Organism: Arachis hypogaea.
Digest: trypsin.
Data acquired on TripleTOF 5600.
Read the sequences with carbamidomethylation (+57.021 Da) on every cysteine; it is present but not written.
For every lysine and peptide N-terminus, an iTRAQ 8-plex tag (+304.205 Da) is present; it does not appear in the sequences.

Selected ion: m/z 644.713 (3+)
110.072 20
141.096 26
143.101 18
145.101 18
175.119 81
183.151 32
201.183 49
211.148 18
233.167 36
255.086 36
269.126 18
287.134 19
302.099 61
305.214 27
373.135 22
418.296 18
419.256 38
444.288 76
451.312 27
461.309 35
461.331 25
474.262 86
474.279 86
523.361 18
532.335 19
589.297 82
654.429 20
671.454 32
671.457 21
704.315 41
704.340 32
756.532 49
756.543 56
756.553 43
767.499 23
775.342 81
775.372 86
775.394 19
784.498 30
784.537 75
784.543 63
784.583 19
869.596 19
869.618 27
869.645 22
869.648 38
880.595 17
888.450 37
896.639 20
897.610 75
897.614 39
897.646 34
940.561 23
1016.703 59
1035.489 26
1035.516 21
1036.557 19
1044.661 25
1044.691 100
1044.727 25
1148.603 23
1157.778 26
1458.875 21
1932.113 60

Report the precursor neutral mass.
The expression (m/z − 1.00728) × 3 evaluates to 1931.117 Da.

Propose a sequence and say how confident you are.
RPILIFIADDAVER
Match confidence: near certain, 99%

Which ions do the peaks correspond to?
{"1044.691": "b6", "775.372": "y7", "474.262": "y4", "589.297": "y5", "175.119": "y1", "784.537": "b4", "302.099": "int(ADD)", "1016.703": "a6", "756.543": "a4", "704.315": "y6", "897.614": "b5", "888.450": "y8", "461.309": "b1", "671.454": "b3", "305.214": "whole tag", "1157.778": "b7", "1148.603": "y10", "767.499": "b4-NH3", "373.135": "int(ADDA)", "1458.875": "b10", "1035.516": "y9", "654.429": "b3-NH3", "287.134": "y2-NH3", "880.595": "b5-NH3"}

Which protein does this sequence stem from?
Acyl-activating enzyme 5, peroxisomal (Ahy_A07g032342, A0A445C6T5), residues 138 to 151 (shared; other genes: 1).

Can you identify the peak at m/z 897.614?
The ion b5 gives the peak at m/z 897.614; it corresponds to the first 5 residues (RPILI), charge 1+.